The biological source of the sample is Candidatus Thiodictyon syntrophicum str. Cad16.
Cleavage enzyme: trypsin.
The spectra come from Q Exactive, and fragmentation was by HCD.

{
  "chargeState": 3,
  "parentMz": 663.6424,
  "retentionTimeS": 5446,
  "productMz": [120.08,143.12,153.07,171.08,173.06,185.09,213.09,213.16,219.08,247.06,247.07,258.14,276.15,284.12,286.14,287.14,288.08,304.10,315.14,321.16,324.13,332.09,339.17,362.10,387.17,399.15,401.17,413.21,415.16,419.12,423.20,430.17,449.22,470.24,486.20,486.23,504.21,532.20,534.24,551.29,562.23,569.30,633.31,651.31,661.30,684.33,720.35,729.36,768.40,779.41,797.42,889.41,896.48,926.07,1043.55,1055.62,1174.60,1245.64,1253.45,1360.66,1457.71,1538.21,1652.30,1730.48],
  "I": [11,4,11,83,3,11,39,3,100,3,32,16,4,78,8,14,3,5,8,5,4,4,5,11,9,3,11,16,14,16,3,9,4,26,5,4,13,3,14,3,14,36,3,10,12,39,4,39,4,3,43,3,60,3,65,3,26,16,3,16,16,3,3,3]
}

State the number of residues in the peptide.
Its length is 18 residues.

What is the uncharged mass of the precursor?
(m/z − 1.00728) × 3 = 1987.905 Da.

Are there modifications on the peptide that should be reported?
No.

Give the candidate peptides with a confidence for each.
DMDGLPDAMFVIDVGHEK
Assignment confidence: almost certain, 99%

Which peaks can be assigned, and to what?
- 276.15: y2
- 413.21: y3
- 470.24: y4
- 569.30: y5
- 684.33: y6
- 797.42: y7
- 896.48: y8
- 1043.55: y9
- 1174.60: y10
- 1245.64: y11
- 1360.66: y12
- 1457.71: y13
- 729.36: y13++
- 247.07: b2
- 362.10: b3
- 419.12: b4
- 532.20: b5
- 258.14: y2-H2O
- 551.29: y5-H2O
- 779.41: y7-H2O
- 720.35: y13-H2O++
- 219.08: a2
- 504.21: a5
- 173.06: DG internal
- 185.09: PD-CO internal
- 213.09: PD internal
- 213.16: VI internal
- 284.12: PDA internal
- 286.14: DGL internal
- 304.10: MDG internal
- 324.13: GHE internal
- 415.16: PDAM internal
- 423.20: VGHE internal
- 449.22: AMFV internal
- 562.23: PDAMF internal
- 661.30: PDAMFV internal
- 120.08: imm(F)

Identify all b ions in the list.
b2, b3, b4 and b5.